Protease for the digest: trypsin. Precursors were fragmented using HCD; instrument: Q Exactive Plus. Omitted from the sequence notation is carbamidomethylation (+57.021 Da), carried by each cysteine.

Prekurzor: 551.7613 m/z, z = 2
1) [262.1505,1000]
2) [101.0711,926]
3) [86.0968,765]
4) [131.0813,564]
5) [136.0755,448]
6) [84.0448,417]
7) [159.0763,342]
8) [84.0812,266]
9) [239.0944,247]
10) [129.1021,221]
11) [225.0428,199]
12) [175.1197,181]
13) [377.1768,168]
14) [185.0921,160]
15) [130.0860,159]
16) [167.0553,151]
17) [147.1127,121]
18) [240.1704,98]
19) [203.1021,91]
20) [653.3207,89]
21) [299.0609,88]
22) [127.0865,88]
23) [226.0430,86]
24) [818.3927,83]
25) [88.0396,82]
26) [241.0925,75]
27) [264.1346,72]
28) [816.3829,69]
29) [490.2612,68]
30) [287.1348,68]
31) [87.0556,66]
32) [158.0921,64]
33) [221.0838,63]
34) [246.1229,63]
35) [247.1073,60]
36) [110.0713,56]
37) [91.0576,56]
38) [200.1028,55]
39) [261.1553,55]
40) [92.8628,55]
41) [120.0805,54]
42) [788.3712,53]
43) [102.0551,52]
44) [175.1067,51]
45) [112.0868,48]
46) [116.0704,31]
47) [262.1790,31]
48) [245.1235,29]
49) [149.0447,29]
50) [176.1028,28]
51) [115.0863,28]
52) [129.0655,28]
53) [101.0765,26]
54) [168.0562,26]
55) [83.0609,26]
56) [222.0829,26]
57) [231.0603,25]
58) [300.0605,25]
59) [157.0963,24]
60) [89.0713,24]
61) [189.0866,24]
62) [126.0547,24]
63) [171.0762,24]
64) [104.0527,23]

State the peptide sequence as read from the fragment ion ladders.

With m/z 551.7613 and charge 2+, the precursor has a neutral mass of 1101.508 Da.

Reading from the C-terminal end, the y series starts at water plus a proton (19.018):
y1 175.1197: +156.1019 = R
y2 262.1505: +87.0308 = S
y3 377.1768: +115.0263 = a mass that would fit D
y4 490.2612: +113.0844 = L/I
y5 653.3207: +163.0595 = Y
y6 816.3829: +163.0622 = Y
Remainder from the last y ion to MH+: 286.13 = an unassigned stretch

b series | from N-terminus | start H+ (1.007):
b2 159.0763: +158.0690 = a gap that fits A + S, or G + T (order open)
b3 287.1348: +128.0585 = Q

Sequence with mass gaps: [158.0690 Da]QYYL[115.0263 Da]SR. Mass does not tell L from I, so L stands for either.

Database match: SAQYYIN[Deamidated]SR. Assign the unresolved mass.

158.0690 = SA (calculated 158.069)
115.0263 = N[Deamidated] (calculated 115.027)
Total: 1101.509 Da calculated, 1101.508 Da from the precursor.

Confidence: confident, 99%
Assignments:
84.0448 → Q-NH3 immonium
86.0968 → L/I immonium
101.0711 → Q immonium
112.0868 → R-NH3 immonium
131.0813 → a2
136.0755 → Y immonium
158.0921 → y1-NH3
159.0763 → b2
175.1197 → y1
200.1028 → int AQ
245.1235 → y2-NH3
262.1505 → y2
287.1348 → b3
377.1768 → y3
490.2612 → y4
653.3207 → y5
816.3829 → y6